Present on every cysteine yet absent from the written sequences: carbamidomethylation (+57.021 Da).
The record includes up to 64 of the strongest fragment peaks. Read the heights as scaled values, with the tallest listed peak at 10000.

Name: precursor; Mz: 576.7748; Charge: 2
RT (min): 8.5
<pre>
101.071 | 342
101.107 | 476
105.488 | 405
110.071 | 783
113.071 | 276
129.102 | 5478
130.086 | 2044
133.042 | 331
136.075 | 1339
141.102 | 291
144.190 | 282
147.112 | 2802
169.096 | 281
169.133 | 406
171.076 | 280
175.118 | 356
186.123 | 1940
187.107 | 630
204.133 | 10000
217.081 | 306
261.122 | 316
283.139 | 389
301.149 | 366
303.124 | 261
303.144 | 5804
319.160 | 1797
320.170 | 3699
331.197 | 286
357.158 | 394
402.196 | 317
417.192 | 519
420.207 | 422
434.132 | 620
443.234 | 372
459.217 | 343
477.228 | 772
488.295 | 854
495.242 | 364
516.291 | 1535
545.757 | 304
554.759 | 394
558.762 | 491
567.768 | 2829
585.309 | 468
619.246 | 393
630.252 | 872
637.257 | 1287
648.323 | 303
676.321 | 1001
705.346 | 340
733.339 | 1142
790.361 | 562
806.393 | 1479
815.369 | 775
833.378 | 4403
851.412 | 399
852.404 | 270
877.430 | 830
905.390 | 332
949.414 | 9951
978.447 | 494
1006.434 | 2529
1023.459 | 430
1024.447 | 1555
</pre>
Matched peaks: 101.107 imm. K, 129.102 y1-18, 130.086 y1-17, 133.042 imm. C(cam), 136.075 imm. Y, 147.112 y1, 186.123 y2-18, 187.107 y2-17, 204.133 y2, 217.081 int. TD, 301.149 y3-18, 303.144 b2-17, 319.160 y3, 320.170 b2, 357.158 int. PVC, 402.196 y4-18, 417.192 y8^2+, 420.207 y4, 434.132 int. CGTD, 459.217 y5-18, 477.228 y5, 488.295 a4, 495.242 y9^2+, 516.291 b4, 567.768 p-18^2+, 619.246 y6-18, 630.252 int. PVCGTD, 637.257 y6, 648.323 a5, 676.321 b5, 705.346 a6, 733.339 b6, 815.369 y8-18, 833.378 y8, 949.414 b8, 978.447 a9, 1006.434 b9
Leading candidate: YRPVCGTDGK [confident, 99%]
Elemental formula: C48H77N15O16S | Precursor error: -3.7 ppm | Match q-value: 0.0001 | Protein match: Neurogenic locus notch homolog protein 1-like isoform X1 (LOC116305499, A0A6P8IW82) | Precursor neutral mass: 1151.535 Da | Specificity: one end was not made by the enzyme

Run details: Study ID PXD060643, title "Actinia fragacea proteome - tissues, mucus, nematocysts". Derived from Actinia fragacea. Conditions of this sample: extract: SDT buffer protein extract, trypsin digest. Enzyme: trypsin. MS/MS on Q Exactive HF, fragmentation by HCD.